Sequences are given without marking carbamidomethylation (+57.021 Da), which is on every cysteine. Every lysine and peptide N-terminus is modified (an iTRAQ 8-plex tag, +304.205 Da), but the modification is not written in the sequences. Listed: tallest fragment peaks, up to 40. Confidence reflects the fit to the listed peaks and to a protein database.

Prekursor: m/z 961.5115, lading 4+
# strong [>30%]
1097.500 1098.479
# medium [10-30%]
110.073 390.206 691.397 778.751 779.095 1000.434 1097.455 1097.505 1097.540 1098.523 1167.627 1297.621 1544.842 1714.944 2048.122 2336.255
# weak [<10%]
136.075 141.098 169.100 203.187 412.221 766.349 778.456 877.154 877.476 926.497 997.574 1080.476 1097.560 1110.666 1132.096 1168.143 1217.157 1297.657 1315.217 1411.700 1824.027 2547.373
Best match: MKEIAEAYLGHPVTNAVITVPAYFNDSQR
Probability correct: 90%
Modified residues: only the fixed ones
Molecular formula: C159[13C]14H272N44[15N]2O50S
Calculated mass: 3842.0287 Da
Explained intensity: 60%
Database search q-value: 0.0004
Neutral mass: 3842.017 Da
Stretches of unproven order: M1-E3, A5-A7, L9-G10, P12-V13, T14-N15, T19-V20, A22-Y23, F24-D26, S27-R29
Assigned peaks:
- 110.073: immonium H
- 136.075: immonium Y
- 390.206: y3
- 691.397: b7 2+
- 766.349: y6
- 778.751: b16 3+
- 926.497: b11 2+
- 997.574: b3
- 1000.434: y8
- 1080.476: y9-NH3
- 1097.500: y9
- 1110.666: b4
- 1132.096: b15 2+
- 1167.627: b16 2+
- 1217.157: b17 2+
- 1297.621: y11
- 1315.217: b19-H2O 2+
- 1544.842: b8
- 1714.944: b10
- 2048.122: b13

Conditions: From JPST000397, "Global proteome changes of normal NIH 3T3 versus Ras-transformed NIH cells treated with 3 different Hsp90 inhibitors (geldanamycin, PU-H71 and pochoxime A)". Organism(s): Mus musculus. Recorded for this sample: material: cultured fibroblast cells; time: 24 h treatment; medium: DMEM with 10% fetal bovine serum; mixed in run: normal NIH-3T3 and Ras-transformed NIH-3T3 cells treated with vehicle (DMSO), geldanamycin, PU-H71 or pochoxime A. Digestion protease: trypsin. The instrument in this experiment was TripleTOF 5600.